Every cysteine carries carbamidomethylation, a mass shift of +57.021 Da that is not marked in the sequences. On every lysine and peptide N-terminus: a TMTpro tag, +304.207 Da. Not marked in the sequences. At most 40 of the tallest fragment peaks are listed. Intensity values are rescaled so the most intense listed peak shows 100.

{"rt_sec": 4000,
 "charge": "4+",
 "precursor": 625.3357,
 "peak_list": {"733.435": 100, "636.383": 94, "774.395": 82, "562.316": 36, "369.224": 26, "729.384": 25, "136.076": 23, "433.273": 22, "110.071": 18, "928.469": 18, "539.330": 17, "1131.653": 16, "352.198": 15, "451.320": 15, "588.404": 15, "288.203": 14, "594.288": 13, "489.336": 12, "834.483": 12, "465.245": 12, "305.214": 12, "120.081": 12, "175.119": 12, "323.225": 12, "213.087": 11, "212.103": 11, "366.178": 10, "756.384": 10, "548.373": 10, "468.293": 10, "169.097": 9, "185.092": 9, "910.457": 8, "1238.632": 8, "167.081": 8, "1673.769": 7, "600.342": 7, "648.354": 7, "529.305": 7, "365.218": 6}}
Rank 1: QEPDPGPNVEPSITPPAVPPR - 99%
Modifications: only the fixed ones; Molecular formula: C105[13C]7H177N27[15N]2O35; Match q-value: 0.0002; Precursor neutral mass: 2497.314 Da
Fragment annotation:
  175.12 y1 +R
  369.22 y3 +PP
  468.29 y4 +V
  539.33 y5 +A
  636.38 y6 +P
  733.44 y7 +P
  834.48 y8 +T
  1131.65 y11 +PSI
  433.27 b1 +Q
  562.32 b2 +E
  774.40 b4 +PD
  928.47 b6 +PG
  1238.63 b9 +PNV
  352.20 y3-NH3
  756.38 b4-H2O
  910.46 b6-H2O
  167.08 int(PS-H2O)
  169.10 int(PA)
  185.09 int(PS)
  212.10 int(PN)
  213.09 int(PD)
  365.22 int(PPAV)
  366.18 int(PGPN)
  465.25 int(PGPNV)
  594.29 int(PGPNVE)
  305.21 tag ion

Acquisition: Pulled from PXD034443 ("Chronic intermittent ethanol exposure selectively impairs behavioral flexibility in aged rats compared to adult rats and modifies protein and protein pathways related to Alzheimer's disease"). Sample: Rattus norvegicus. Proteins were proteolysed with trypsin. Data were collected on Q Exactive HF.